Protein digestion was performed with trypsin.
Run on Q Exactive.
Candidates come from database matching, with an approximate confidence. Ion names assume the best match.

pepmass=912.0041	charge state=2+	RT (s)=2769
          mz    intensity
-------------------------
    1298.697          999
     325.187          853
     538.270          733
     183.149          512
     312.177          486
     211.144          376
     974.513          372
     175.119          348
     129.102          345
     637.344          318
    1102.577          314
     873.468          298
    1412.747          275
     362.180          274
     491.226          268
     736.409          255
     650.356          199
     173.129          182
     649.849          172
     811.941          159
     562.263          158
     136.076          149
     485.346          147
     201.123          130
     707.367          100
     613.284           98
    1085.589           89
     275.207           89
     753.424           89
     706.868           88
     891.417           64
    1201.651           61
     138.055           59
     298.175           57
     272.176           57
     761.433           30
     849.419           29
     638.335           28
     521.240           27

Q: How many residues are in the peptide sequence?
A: Length: 16 residues.

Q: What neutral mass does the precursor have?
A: With 1.00728 as the proton mass, (m/z − 1.00728) × 2 = 1821.994 Da.

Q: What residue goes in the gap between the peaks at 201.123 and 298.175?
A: The peaks are 97.052 apart, matching proline (P) with residue mass 97.053.

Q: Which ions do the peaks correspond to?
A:
175.12: y1
312.18: y2
538.27: y4
637.34: y5
736.41: y6
873.47: y7
974.51: y8
1102.58: y9
1201.65: y10
1298.70: y11
649.85: y11^2
1412.75: y12
706.87: y12^2
811.94: y14^2
201.12: b2
298.18: b3
521.24: y4-NH3
173.13: a2
183.15: IP-CO internal
211.14: IP internal
325.19: PIN internal
650.36: y11^2 isotope
707.37: y12^2 isotope

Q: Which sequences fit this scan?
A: SIPINPVQTHVVPEHR
Probability: 0.99